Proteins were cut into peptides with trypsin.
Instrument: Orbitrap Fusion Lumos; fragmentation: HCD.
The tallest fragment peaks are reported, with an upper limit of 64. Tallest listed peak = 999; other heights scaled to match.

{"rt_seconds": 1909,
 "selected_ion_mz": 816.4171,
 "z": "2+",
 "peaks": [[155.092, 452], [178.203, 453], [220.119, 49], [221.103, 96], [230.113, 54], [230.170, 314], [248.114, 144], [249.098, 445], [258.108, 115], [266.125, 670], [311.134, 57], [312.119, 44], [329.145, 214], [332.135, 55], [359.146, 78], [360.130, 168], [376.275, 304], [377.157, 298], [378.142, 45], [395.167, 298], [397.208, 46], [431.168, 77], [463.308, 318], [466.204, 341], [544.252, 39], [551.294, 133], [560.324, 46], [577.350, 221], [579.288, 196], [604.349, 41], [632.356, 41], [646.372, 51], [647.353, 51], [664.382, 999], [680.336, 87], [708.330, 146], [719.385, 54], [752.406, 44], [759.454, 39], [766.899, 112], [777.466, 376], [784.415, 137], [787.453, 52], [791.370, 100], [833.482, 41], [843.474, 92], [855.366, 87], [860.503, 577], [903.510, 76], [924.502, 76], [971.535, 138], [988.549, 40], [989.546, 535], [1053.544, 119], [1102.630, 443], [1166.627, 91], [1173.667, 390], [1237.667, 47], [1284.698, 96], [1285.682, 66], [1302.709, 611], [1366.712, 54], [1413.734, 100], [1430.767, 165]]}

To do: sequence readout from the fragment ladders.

Precursor m/z 816.4171 at 2+ works out to 1630.820 Da neutral mass.

y series, C-terminal residue first, counted from water plus a proton (19.018):
y1 376.275: +357.257 = K(+229.16)
y2 463.308: +87.033 = S
y3 577.350: +114.042 = N
y4 664.382: +87.032 = S
y5 777.466: +113.084 = L/I
y6 924.502: +147.036 = M(+15.99)
y7 1053.544: +129.042 = E
y8 1166.627: +113.083 = L/I
y9 1237.667: +71.040 = A
y10 1366.712: +129.045 = E
From: last y ion; to: whole peptide (MH+); difference: 265.11 = maybe H + Q; order not shown

From the N-terminus, the b series, with one proton (1.007) as its origin:
b2 266.125: +265.118 = maybe H + Q; order not shown
b3 395.167: +129.042 = E
b4 466.204: +71.037 = A
b5 579.288: +113.084 = L/I
b6 708.330: +129.042 = E
b7 855.366: +147.036 = M(+15.99)

What the steps support is {265.118}EALEM[Oxidation]LSNSK[TMT6plex]; they leave the rest open. L is written for L/I.

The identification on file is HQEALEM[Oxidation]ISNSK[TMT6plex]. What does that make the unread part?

265.118: HQ, 265.117 by calculation
Calculated mass 1630.819 Da; observed 1630.820 Da.

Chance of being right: 99%
Labelled peaks:
y4 664.382
b2 266.125
y10-CH4SO 1302.709
y6-CH4SO 860.503
y7-CH4SO 989.546
b2-NH3 249.098
y8-CH4SO 1102.630
y9-CH4SO 1173.667
y5 777.466
b4 466.204
y2 463.308
whole tag 230.170
y1 376.275
b3-H2O 377.157
b3 395.167
y3 577.350
internal QEA 329.145
b5 579.288
y11-CH4SO 1430.767
b6 708.330
b2-H2O 248.114
prec-CH4SO++ 784.415
a5 551.294
y7 1053.544
internal QE 258.108
b7-CH4SO 791.370
y8 1166.627
b7 855.366
a6 680.336
y6 924.502
internal QEA-H2O 311.134
internal QE-CO 230.113
y10 1366.712
y4-NH3 647.353
y4-H2O 646.372
y9 1237.667
y3-NH3 560.324
b3-NH3 378.142
y5-H2O 759.454